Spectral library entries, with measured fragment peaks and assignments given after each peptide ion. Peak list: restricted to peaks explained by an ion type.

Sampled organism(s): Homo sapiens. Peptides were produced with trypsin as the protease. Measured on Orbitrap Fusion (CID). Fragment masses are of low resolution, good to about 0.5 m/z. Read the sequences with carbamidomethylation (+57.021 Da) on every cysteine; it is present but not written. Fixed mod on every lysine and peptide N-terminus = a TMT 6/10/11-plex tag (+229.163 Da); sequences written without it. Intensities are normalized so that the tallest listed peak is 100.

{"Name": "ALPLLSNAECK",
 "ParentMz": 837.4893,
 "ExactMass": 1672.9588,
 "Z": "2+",
 "x": [1260.42,414.40,937.29,1261.47,301.35,737.56,828.61,1050.27,536.37,624.46,1373.63,850.44,386.38,376.40,736.35,665.35,687.64,273.33,1051.35,596.48,415.33,1374.60],
 "i": [100.0,40.8,39.2,32.8,24.0,20.4,16.7,16.3,14.0,13.6,12.9,12.7,11.0,10.7,8.5,8.4,8.1,7.3,6.0,4.5,3.1,3.1],
 "ion": ["y9","b2","y6","y9 13C","b1","b5","precursor-H2O 2+","y7","y2","b4","y10","y5","a2","y1","y4","y3","y10 2+","a1","y7 13C","a4","b2 13C","y10 13C"]}
Reliability: secure

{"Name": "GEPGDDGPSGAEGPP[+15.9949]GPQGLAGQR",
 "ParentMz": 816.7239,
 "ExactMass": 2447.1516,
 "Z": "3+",
 "x": [547.63,576.15,1355.48,1298.32,1356.46,1045.25,1093.27,416.29,1299.32,431.30,601.40,953.21,704.70,360.26,883.56,1150.25,800.17,996.30,997.40,857.23,826.31,685.33,432.33,801.27,924.46,602.44,417.39,940.04,678.24,858.27,827.49,361.22],
 "i": [100.0,62.0,19.7,17.5,17.0,15.8,15.1,15.0,14.7,13.6,11.9,11.9,11.0,10.5,10.4,9.8,9.8,9.6,6.9,6.3,5.4,5.0,3.5,3.5,3.4,3.1,2.7,2.7,2.7,2.5,2.5,2.2],
 "ion": ["y11 2+","y12 2+","b13","b12","b13 13C","b21 2+","y11","b2","b12 13C","y4","y6","b19 2+","y15 2+","y3","y9","y12","b6","y10","y10 13C","b7","y8","b5","y4 13C","b6 13C","b18 2+","y6 13C","b2 13C","y20 2+","b13 2+","b7 13C","y8 13C","y3 13C"]}
Reliability: probable

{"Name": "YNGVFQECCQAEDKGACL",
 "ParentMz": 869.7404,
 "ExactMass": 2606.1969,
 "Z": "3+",
 "x": [1158.70,1094.19,793.90,1123.03,892.49,810.48,663.33,1067.37,292.14,1068.45],
 "i": [100.0,70.8,27.1,20.2,12.8,10.2,8.6,8.2,7.8,2.6],
 "ion": ["b16 2+","b14 2+","b11 2+","b15 2+","y6","b5","b4","b7","y2","b7 13C"]}
Reliability: secure

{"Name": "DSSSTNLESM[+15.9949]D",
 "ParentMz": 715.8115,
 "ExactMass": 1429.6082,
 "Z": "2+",
 "x": [1063.40,706.94,934.24,368.17,1150.26,497.19,610.22,821.13,822.06,1151.25,912.17,825.24,803.18,369.22],
 "i": [100.0,58.7,50.9,40.3,20.2,16.1,15.9,12.4,5.1,3.7,3.6,3.2,2.5,2.4],
 "ion": ["b8","precursor-H2O 2+","b7","y3","b9","y4","y5","b6","b6 13C","b9 13C","y8","y7","b6-H2O","y3 13C"]}
Reliability: secure